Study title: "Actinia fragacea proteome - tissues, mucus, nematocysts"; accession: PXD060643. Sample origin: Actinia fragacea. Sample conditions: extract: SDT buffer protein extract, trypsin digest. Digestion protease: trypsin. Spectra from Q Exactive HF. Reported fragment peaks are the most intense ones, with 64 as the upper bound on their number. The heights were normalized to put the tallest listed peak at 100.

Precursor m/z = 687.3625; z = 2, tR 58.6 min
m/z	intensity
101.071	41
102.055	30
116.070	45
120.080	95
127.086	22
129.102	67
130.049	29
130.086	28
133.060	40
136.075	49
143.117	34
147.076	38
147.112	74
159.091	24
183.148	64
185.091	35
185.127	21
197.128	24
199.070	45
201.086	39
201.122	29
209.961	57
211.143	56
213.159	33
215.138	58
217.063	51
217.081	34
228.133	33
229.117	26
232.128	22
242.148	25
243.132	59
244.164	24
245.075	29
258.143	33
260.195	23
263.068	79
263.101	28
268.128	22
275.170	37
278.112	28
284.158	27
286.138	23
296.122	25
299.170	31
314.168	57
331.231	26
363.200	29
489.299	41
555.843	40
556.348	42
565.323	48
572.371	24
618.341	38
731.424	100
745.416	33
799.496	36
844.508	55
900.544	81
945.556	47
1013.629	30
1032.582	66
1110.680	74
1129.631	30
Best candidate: EDPSTILETLQK
Confidence: very strong, 99%
Other possibilities: -
Modifications: none
Calculated monoisotopic mass: 1372.7086 Da
Error: +1.4 ppm
Bonds covered: 9 of 11
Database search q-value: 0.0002
Protein match: Nesprin-1-like (LOC116308019, A0A6P8J3K3)
Residues: 12092-12103
Neutral mass: 1372.710 Da
Termini: one end was not made by the enzyme
Peak labels: immonium Q (101.07), a1+ (102.06), y1-H2O+ (129.10), y1-NH3+ (130.09), y1+ (147.11), a2+ (217.08), b2+ (245.08), y2-NH3+ (258.14), internal-PST-H2O (268.13), y2+ (275.17), internal-PST (286.14), y4+ (489.30), y10++ (565.32), y5+ (618.34), y6+ (731.42), y7+ (844.51), y8+ (945.56), y9+ (1032.58), y10+ (1129.63)